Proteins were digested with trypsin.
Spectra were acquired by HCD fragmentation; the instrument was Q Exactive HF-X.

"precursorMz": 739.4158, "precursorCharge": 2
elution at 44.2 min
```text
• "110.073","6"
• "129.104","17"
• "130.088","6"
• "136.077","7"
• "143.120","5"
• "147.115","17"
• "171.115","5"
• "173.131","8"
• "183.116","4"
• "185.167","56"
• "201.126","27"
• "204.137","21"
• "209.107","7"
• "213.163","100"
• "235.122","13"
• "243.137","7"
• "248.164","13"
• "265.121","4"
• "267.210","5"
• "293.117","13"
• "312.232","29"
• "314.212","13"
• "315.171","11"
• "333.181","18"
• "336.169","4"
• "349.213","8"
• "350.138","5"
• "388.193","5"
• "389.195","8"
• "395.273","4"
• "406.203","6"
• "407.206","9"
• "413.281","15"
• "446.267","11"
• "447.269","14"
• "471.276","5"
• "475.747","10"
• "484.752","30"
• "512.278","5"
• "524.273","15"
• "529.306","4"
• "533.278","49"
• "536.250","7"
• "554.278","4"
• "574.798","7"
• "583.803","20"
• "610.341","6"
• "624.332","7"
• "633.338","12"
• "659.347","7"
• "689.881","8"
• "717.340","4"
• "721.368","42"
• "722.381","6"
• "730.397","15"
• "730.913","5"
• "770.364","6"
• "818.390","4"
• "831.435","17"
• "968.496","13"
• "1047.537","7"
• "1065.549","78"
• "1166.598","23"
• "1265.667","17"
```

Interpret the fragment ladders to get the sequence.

Neutral precursor mass: 1476.817 Da, from m/z 739.4158 at charge 2+.

y series read C-terminus first; origin at water plus a proton (19.018):
y1 147.115: +128.097 = K
y2 248.164: +101.049 = T
y3 349.213: +101.049 = T
y4 512.278: +163.065 = Y
y5 659.347: +147.069 = F
y7 831.435: +172.088 = a gap that fits A + T (order open)
y8 968.496: +137.061 = H
y9 1065.549: +97.053 = P
y10 1166.598: +101.049 = T
y11 1265.667: +99.069 = V
How far from the last y ion to MH+? 212.16 = a gap that fits L/I + V (order open)

b ladder, starting at 1.007 for a proton, read from the N-terminus:
b2 213.163: +212.156 = a gap that fits L/I + V (order open)
b3 312.232: +99.069 = V
b4 413.281: +101.049 = T

From these steps alone: [212.156 Da]VTPH[172.088 Da]FYTTK.

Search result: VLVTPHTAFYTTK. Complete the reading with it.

- VL: calculated 212.152, observed 212.156
- TA: calculated 172.085, observed 172.088
Calculated mass 1476.798 Da; observed 1476.817 Da.

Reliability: high, 99%
Fragment assignments: y1 +K at 147.115; y2 +T at 248.164; y3 +T at 349.213; y4 +Y at 512.278; y5 +F at 659.347; y7 +TA at 831.435; y8 +H at 968.496; y8++ at 484.752; y9 +P at 1065.549; y9++ at 533.278; y10 +T at 1166.598; y10++ at 583.803; y11 +V at 1265.667; y11++ at 633.338; y12++ +L at 689.881; b2 +VL at 213.163; b3 +V at 312.232; b4 +T at 413.281; y1-H2O at 129.104; y1-NH3 at 130.088; y8-H2O++ at 475.747; y9-H2O at 1047.537; y9-H2O++ at 524.273; y10-H2O++ at 574.798; y11-H2O++ at 624.332; b4-H2O at 395.273; a2 at 185.167; internal VT-CO at 173.131; internal VT-H2O at 183.116; internal VT at 201.126; internal PH at 235.122; internal YT at 265.121; internal LVT at 314.212; internal TPH at 336.169; internal PHTA at 407.206; internal PHTAF at 554.278; internal PHTAFY at 717.340; imm(H) at 110.073; imm(Y) at 136.077